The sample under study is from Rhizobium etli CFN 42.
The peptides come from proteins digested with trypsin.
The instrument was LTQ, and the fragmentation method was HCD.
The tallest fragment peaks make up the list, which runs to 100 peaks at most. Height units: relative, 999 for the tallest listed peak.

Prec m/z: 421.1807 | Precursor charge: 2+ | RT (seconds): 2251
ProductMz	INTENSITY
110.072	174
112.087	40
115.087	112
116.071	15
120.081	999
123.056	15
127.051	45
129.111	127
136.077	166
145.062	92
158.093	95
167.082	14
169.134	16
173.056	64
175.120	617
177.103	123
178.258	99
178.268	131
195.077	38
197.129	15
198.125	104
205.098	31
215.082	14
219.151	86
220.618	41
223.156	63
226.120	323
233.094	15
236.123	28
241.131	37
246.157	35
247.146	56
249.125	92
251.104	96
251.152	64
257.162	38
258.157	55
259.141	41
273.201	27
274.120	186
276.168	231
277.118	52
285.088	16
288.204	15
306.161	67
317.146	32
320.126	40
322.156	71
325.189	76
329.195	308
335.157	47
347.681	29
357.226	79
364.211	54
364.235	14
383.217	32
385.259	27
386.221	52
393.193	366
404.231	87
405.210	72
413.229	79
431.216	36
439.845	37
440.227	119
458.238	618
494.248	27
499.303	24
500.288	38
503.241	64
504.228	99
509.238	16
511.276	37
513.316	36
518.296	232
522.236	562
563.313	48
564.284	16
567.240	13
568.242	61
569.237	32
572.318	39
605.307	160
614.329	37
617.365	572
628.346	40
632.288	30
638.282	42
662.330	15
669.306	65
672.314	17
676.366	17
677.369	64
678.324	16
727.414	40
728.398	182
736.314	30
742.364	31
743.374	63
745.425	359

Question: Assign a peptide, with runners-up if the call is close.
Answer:
1) DGFEAM[+15.9949]R 99%

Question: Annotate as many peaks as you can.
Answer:
112.087 R-NH3 immonium
120.081 F immonium
145.062 a2
158.093 y1-NH3
173.056 b2
175.120 y1
258.157 y2-CH4SO
320.126 b3
322.156 y2
329.195 y3-CH4SO
335.157 y5^2+
393.193 y3
458.238 y4-CH4SO
504.228 y4-H2O
522.236 y4
605.307 y5-CH4SO
662.330 y6-CH4SO
669.306 y5

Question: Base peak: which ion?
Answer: Peak at m/z 120.081, assigned F immonium: the immonium ion of phenylalanine.

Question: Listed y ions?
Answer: y1, y2, y3, y4 and y5.

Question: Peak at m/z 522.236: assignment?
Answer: The peak at m/z 522.236 comes from y4, that is, the last 4 residues (EAMR), charge 1+.